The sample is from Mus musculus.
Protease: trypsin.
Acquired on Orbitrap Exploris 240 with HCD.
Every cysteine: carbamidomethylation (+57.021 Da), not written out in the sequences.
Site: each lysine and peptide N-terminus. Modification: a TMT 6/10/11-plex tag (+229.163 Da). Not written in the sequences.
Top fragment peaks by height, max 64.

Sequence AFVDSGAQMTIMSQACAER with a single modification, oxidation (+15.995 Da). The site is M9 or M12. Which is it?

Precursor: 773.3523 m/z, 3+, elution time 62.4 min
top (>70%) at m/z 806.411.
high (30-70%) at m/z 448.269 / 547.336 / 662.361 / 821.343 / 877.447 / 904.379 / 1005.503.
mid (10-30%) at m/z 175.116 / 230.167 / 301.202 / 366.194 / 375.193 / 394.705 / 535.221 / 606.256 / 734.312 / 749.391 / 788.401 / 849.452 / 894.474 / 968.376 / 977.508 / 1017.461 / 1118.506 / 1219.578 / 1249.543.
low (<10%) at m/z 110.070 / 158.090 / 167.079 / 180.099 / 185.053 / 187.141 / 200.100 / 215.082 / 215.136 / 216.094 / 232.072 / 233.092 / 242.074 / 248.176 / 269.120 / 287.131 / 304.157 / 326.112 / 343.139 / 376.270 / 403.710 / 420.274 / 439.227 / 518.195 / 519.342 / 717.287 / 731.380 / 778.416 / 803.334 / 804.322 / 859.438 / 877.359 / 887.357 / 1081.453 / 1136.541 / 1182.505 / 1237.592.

y8 at 968.376, b9 at 1136.541 and y10 at 1182.505 can be explained by M12 but not by M9. The modification is on M12: AFVDSGAQMTIM[Oxidation]SQACAER.

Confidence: near certain, 99%
Peak annotations: 175.116: y1, 304.157: y2, 375.193: y3, 535.221: y4, 606.256: y5, 734.312: y6, 821.343: y7, 968.376: y8, 1081.453: y9, 1182.505: y10, 301.202: b1, 448.269: b2, 547.336: b3, 662.361: b4, 749.391: b5, 806.411: b6, 877.447: b7, 1005.503: b8, 1136.541: b9, 1237.592: b10, 158.090: y1-NH3, 287.131: y2-NH3, 518.195: y4-NH3, 717.287: y6-NH3, 803.334: y7-H2O, 804.322: y7-NH3, 904.379: y8-CH4SO, 1017.461: y9-CH4SO, 1118.506: y10-CH4SO, 1249.543: y11-CH4SO, 877.359: y16-H2O(2+), 731.380: b5-H2O, 788.401: b6-H2O, 859.438: b7-H2O, 1219.578: b10-H2O, 420.274: a2, 519.342: a3, 778.416: a6, 849.452: a7, 977.508: a8, 187.141: TI-CO internal, 200.100: AQ internal, 215.082: MT-H2O internal, 215.136: TI internal, 216.094: SQ internal, 232.072: AC internal, 233.092: MT internal, 230.167: cleaved tag